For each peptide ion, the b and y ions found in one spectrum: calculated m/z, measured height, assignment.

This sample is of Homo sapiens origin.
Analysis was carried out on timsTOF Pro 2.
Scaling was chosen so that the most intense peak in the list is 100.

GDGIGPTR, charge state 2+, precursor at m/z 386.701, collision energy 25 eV
230.0771 4 b3
276.1666 3 y2
373.2194 8 y3
400.1827 2 b5
430.2408 100 y4
543.3250 6 y5
600.3464 15 y6
715.3734 2 y7

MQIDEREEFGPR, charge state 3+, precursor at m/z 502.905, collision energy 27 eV
260.1064 24 b2
329.1932 42 y3
373.1904 12 b3
445.7276 49 y7^2
476.2616 35 y4
488.2173 18 b4
510.2489 100 y8^2
567.7623 50 y9^2
605.3042 11 y5
624.3044 65 y10^2
688.3337 48 y11^2
734.3468 19 y6

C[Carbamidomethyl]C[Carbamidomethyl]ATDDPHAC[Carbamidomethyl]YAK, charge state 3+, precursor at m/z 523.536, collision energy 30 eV
321.0686 38 b2
375.1736 32 y6^2
381.2133 56 y3
392.1057 55 b3
423.7000 63 y7^2
479.1631 29 b8^2
493.1534 40 b4
541.2439 13 y4
589.2508 27 y10^2
608.1803 5 b5
612.2810 100 y5
624.7693 37 y11^2
723.2073 90 b6
749.3399 76 y6
846.3927 42 y7
961.4196 43 y8
1076.4465 17 y9

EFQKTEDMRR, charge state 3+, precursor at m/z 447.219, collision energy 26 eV
231.6339 49 y3^2
277.1183 19 b2
289.1474 24 y4^2
331.2201 21 y2
353.6687 23 y5^2
382.1847 17 b6^2
404.1925 100 y6^2
405.1768 20 b3
462.2606 34 y3
468.2400 35 y7^2
532.2693 64 y8^2
533.2719 18 b4
577.2875 19 y4
583.2690 29 b9^2
605.8035 39 y9^2
634.3195 14 b5
706.3301 19 y5
763.3621 12 b6
807.3777 11 y6
935.4727 15 y7

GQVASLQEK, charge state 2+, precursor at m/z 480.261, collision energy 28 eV
276.1554 29 y2
285.1557 27 b3
404.2140 5 y3
517.2980 6 y4
604.3301 25 y5
675.3672 100 y6
774.4356 57 y7

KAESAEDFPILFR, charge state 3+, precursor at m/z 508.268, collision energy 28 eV
435.2714 100 y3
487.2511 100 b5
548.3555 79 y4
616.2937 28 b6
645.4083 77 y5
731.3206 83 b7

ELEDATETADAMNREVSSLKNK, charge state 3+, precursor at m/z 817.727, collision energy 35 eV
558.2406 33 b5
653.3508 100 y11^2
659.2883 20 b6
676.3988 61 y6
688.8694 71 y12^2
746.3828 67 y13^2
775.4672 43 y7
781.9014 79 y14^2
788.3309 72 b7
832.4252 54 y15^2
896.9465 35 y16^2
947.4704 78 y17^2
975.4233 26 b18^2
982.9890 53 y18^2
1040.5024 83 y19^2
1096.0128 56 b20^2
1105.0237 78 y20^2
1146.4797 29 b11
1305.6943 52 y11

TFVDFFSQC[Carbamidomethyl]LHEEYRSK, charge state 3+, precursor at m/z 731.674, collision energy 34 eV
463.2187 48 b4
611.2877 91 y9^2
718.8330 80 y11^2
792.3672 93 y12^2
811.3945 45 y6
865.9014 100 y13^2
923.4149 62 y14^2
948.4534 86 y7
972.9491 68 y15^2
1061.5375 37 y8
1349.6267 33 y10

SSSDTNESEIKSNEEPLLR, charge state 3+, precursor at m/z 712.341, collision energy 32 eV
401.2871 25 y3
478.1780 14 b5
498.3398 30 y4
543.3011 61 y9^2
599.8431 69 y10^2
627.3824 63 y5
690.2997 42 b13^2
707.8804 100 y12^2
721.2635 15 b7
756.4250 14 y6
772.4017 73 y13^2
829.4232 25 y14^2
870.4680 33 y7
879.9471 45 y15^2
937.4605 36 y16^2
957.5000 18 y8
980.9528 35 b18^2
980.9766 60 y17^2
1085.5950 31 y9